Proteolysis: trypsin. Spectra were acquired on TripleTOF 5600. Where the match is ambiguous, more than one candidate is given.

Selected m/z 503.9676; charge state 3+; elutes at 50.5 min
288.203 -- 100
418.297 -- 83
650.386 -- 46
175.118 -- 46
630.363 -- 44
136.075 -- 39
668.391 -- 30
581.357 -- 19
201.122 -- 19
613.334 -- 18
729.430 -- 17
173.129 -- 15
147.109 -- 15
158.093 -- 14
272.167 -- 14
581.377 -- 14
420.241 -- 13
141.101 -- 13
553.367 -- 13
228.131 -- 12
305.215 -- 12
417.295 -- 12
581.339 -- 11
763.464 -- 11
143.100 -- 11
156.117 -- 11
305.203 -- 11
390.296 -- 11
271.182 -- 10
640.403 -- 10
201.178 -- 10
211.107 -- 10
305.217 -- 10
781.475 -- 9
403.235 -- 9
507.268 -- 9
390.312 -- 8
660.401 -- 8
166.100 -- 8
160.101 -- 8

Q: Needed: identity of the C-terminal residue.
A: Arginine, i.e. R.

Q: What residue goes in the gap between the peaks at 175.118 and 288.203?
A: A gap of 113.085 fits leucine or isoleucine (L/I), residue mass 113.084.

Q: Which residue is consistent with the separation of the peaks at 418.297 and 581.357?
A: It works out to 163.060, which fits tyrosine (Y) (residue mass 163.063).

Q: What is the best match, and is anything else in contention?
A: [iTRAQ8plex]-LYSLVNLDLR [very high]

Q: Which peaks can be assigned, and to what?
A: y1 at 175.12 | y2 at 288.20 | y3 at 403.24 | y5 at 630.36 | y6 at 729.43 | b1 at 418.30 | b2 at 581.36 | b3 at 668.39 | b4 at 781.48 | y1-17 at 158.09 | y5-17 at 613.33 | b3-18 at 650.39 | b4-18 at 763.46 | a1 at 390.30 | a2 at 553.37 | a3 at 640.40 | SL-28 internal at 173.13 | SL internal at 201.12 | Imm-Y at 136.08 | cleaved tag at 305.22

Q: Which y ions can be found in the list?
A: y1, y2, y3, y5 and y6.

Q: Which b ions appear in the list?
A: b1, b2, b3 and b4.

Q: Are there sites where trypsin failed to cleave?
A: No site was missed.